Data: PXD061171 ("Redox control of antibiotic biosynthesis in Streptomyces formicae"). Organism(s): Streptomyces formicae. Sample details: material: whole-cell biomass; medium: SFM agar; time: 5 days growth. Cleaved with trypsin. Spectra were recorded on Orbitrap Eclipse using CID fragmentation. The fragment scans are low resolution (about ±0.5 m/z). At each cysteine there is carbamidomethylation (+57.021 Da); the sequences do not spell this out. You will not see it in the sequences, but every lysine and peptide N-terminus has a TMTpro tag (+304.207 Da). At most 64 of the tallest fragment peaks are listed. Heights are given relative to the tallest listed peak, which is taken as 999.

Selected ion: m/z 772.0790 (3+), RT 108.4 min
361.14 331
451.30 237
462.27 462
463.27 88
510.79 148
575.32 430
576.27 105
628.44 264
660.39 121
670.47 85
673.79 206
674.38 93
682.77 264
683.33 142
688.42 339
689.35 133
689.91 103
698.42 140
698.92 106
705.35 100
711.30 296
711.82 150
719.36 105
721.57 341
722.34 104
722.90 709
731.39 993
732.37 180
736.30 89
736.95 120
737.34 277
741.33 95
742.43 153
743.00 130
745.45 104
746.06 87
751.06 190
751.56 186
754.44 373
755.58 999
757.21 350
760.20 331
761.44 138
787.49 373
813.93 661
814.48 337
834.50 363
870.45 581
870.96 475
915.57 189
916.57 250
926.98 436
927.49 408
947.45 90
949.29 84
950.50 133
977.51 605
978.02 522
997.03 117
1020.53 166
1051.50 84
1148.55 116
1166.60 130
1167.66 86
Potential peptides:
1. STLDLWQDTYVLLTGER, 99%
PTMs: only the fixed ones
Formula: C98[13C]7H165N23[15N]2O33
Theoretical neutral mass: 2313.2177 Da
Bonds covered: 11 of 16
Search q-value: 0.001
Source protein: Monooxygenase (KY5_6676, A0A291QJQ1)
Location: 446-462
Measured neutral mass: 2313.215 Da
Fragment matches:
- y(3), 361.14
- y(4), 462.27
- y(5), 575.32
- y(6), 688.42
- y(7), 787.49
- y(8), 950.50
- y(9), 1051.50
- y(10), 1166.60
- b(4), 721.57
- b(5), 834.50
- b(6), 1020.53
- b(9)^2, 683.33
- b(11)^2, 813.93
- b(12)^2, 870.45
- b(13)^2, 926.98
- b(14)^2, 977.51
- b(10)-H2O^2, 755.58
- b(15)-H2O^2, 997.03
- y(4)+i, 463.27
- y(5)+i, 576.27
- y(6)+i, 689.35
- y(10)+i, 1167.66